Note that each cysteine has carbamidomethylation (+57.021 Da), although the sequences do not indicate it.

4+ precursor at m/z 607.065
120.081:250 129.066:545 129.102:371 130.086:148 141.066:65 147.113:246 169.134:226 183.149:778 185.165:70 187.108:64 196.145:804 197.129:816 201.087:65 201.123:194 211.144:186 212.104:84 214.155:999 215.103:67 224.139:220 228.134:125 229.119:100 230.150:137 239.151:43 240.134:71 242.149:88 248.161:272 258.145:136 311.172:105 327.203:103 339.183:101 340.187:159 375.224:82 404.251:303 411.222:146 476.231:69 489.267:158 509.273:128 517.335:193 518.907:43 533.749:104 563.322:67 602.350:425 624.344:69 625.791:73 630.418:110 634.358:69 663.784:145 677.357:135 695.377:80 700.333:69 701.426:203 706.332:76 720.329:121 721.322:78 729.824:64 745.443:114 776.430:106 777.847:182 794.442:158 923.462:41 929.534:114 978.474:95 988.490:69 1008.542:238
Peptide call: QIPIEAVFQKDEMIDIIGVTK and a calcium ion in place of two protons (+37.947 Da), position not fixed by the fragments, probability 40% or something else, probability 60%
Neutral mass: 2424.231 Da
Assigned peaks:
120.081 250 Imm-F
129.066 545 unassigned
129.102 371 y1-H2O
130.086 148 y1-NH3
141.066 65 unassigned
147.113 246 y1
169.134 226 unassigned
183.149 778 unassigned
185.165 70 unassigned
187.108 64 unassigned
196.145 804 unassigned
197.129 816 unassigned
201.087 65 unassigned
201.123 194 unassigned
211.144 186 unassigned
212.104 84 unassigned
214.155 999 a2
215.103 67 unassigned
224.139 220 b2-H2O
228.134 125 unassigned
229.119 100 unassigned
230.150 137 y2-H2O
239.151 43 unassigned
240.134 71 internal GVT-H2O
242.149 88 b2
248.161 272 y2
258.145 136 internal GVT
311.172 105 unassigned
327.203 103 unassigned
339.183 101 unassigned
340.187 159 internal PIE
375.224 82 unassigned
404.251 303 y4
411.222 146 internal PIEA
476.231 69 unassigned
489.267 158 unassigned
509.273 128 unassigned
517.335 193 y5
518.907 43 unassigned
533.749 104 unassigned
563.322 67 b5-H2O
602.350 425 unassigned
624.344 69 unassigned
625.791 73 unassigned
630.418 110 y6
634.358 69 b6-H2O
663.784 145 unassigned
677.357 135 unassigned
695.377 80 unassigned
700.333 69 unassigned
701.426 203 unassigned
706.332 76 unassigned
720.329 121 unassigned
721.322 78 unassigned
729.824 64 unassigned
745.443 114 y7
776.430 106 unassigned
777.847 182 unassigned
794.442 158 unassigned
923.462 41 unassigned
929.534 114 unassigned
978.474 95 y17-H2O 2+
988.490 69 unassigned
1008.542 238 b9-H2O

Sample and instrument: Taxonomy: Arabidopsis thaliana. Recorded for this sample: material: seedlings, 3 days old; strain: Col-0; genotype: pACTIN2::FLAG-eL18y transgenic; extract: anti-FLAG immunoprecipitate; method: in-gel digest, nanoLC-MS/MS Q Exactive. Cleavage enzyme: trypsin. The peptide ions were fragmented by HCD.